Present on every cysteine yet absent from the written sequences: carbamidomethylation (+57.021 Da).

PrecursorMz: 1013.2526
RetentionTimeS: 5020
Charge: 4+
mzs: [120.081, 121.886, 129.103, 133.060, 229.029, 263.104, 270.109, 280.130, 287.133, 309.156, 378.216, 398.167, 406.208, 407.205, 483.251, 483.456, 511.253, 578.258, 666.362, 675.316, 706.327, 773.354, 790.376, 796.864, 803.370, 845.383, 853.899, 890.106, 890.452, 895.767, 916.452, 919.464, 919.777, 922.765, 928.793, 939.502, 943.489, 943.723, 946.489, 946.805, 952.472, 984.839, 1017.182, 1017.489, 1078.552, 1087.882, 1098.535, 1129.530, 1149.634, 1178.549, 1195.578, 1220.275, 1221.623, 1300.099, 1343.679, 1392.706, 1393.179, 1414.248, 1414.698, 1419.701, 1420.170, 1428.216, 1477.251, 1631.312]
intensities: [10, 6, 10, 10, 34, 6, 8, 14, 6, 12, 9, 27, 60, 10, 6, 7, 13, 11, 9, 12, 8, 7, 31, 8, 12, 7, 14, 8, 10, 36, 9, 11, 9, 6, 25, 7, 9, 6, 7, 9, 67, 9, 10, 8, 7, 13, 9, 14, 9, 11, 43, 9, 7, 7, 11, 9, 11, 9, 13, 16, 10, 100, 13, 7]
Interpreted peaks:
1428.22,b25++
952.47,b25+++
406.21,int. PPPN
1195.58,y11
895.77,b23+++
790.38,y7
398.17,int. PGDQ
928.79,b24+++
1419.70,b25-NH3++
280.13,y2
853.90,b14++
1129.53,b9
511.25,int. PGDQI
309.16,int. PPN
675.32,y6-H2O
1178.55,y11-NH3
578.26,int. PPNPGD
120.08,imm(F)
129.10,b2++
1017.18,b27+++
133.06,y1
1098.54,y10
666.36,b5
1392.71,b24++
984.84,b26+++
270.11,int. PGD
796.86,b13++
706.33,b12-H2O++
773.35,y7-NH3
1221.62,b21++
845.38,b14-NH3++
263.10,y2-NH3
Top candidate: KKFFDANYDGKDYNPLLARQGQDVAPPPNPGDQIFN
Chance of being right: 90%
Modifications: none
Elemental formula: C183H269N49O56
Calculated mass: 4048.9708 Da
Precursor error: +2.6 ppm
Backbone bonds with an ion: 14 of 35
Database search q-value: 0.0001
Protein: Microtubule-associated protein RP/EB family member 3 (MAPRE3, Q9UPY8)

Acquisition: Sample species: Homo sapiens. The sample: material: frontal cortex; clinical group: Alzheimer's disease. Enzyme used for proteolysis: Lys-N. The instrument in this experiment was Orbitrap Eclipse; ions were fragmented by HCD.